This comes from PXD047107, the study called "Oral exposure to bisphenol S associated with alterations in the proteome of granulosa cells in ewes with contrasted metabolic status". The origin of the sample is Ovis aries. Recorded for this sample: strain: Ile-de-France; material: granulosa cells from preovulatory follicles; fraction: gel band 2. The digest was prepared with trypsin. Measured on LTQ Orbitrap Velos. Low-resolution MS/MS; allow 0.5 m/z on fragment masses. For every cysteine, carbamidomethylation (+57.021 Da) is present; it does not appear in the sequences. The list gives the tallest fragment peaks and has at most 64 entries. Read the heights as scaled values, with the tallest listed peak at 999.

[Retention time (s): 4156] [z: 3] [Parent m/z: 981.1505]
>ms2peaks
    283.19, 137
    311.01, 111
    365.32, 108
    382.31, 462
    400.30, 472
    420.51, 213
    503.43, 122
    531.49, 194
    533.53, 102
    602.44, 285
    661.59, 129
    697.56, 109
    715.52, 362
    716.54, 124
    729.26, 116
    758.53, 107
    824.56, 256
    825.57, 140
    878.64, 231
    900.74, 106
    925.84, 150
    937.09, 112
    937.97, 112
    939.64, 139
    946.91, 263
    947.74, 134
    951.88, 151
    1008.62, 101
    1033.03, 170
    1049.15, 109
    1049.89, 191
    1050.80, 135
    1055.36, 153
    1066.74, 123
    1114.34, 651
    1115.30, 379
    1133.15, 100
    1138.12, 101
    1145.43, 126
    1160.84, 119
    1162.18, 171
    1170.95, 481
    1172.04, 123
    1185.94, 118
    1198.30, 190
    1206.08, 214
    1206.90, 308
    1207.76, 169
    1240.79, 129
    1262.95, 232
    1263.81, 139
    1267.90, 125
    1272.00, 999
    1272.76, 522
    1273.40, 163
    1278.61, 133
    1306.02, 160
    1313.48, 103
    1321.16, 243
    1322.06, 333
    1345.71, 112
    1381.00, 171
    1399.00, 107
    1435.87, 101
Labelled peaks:
420.51	y4+
533.53	y5+
661.59	y6+
824.56	y7+
1066.74	y9+
1381.00	y12+
1114.34	y19++
1170.95	y20++
1272.00	y22++
1321.16	y23++
400.30	b4+
531.49	b5+
602.44	b6+
715.52	b7+
878.64	b8+
382.31	b4-H2O+
697.56	b7-H2O+
716.54	b7+ iso1
825.57	y7+ iso1
Peptide matches:
1. GDKVMAIYEGFTVQNEANKYQLSVSK with a sodium ion in place of a proton (+21.982 Da) (unlocalised) (prob. 90%)